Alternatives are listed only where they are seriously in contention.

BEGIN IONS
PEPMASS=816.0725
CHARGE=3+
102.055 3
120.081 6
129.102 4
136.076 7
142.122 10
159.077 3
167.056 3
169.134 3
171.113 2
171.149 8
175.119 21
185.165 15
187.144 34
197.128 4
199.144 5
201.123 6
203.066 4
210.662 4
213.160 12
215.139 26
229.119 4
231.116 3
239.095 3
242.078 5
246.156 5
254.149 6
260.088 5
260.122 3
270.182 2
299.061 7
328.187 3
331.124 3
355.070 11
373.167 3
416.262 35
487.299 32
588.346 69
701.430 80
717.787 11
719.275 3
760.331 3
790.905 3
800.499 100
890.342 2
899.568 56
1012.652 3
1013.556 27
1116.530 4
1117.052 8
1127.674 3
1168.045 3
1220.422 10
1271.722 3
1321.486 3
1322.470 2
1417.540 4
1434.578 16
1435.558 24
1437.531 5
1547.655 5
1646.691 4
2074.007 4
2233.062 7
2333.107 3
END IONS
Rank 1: ITGTSNYEDTAGSDIVVITAGIAR plus a sodium ion in place of a proton (+21.982 Da), site not determined (0.90)
Source protein: Malate dehydrogenase (mdh, P49814); Protein positions: 64-87; Observed mass: 2445.196 Da
Peaks accounted for: 102.06 = immonium E; 136.08 = immonium Y; 159.08 = int. TG; 171.11 = int. GI; 171.15 = int. VV-CO; 175.12 = y1; 185.17 = int. IV-CO; 187.14 = a2; 197.13 = b2-H2O; 199.14 = int. VV; 201.12 = int. DI-CO; 203.07 = int. SD; 213.16 = int. IV; 215.14 = b2; 229.12 = int. DI; 242.08 = int. GSD-H2O; 246.16 = y2; 254.15 = b3-H2O; 260.09 = int. GSD; 260.12 = int. TGT; 328.19 = int. DIV; 331.12 = int. AGSD; 416.26 = y4; 487.30 = y5; 588.35 = y6; 701.43 = y7; 800.50 = y8; 899.57 = y9; 1012.65 = y10; 1116.53 = y22^2+; 1127.67 = y11; 1271.72 = y13; 1417.54 = b14-NH3; 1434.58 = b14; 1547.66 = b15; 2074.01 = y20; 2333.11 = y23

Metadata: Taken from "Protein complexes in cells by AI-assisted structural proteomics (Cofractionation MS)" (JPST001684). The sample is from Bacillus subtilis subsp. subtilis str. 168. Recorded for this sample: strain: 168. Proteolysis: trypsin. The instrument used was Q Exactive.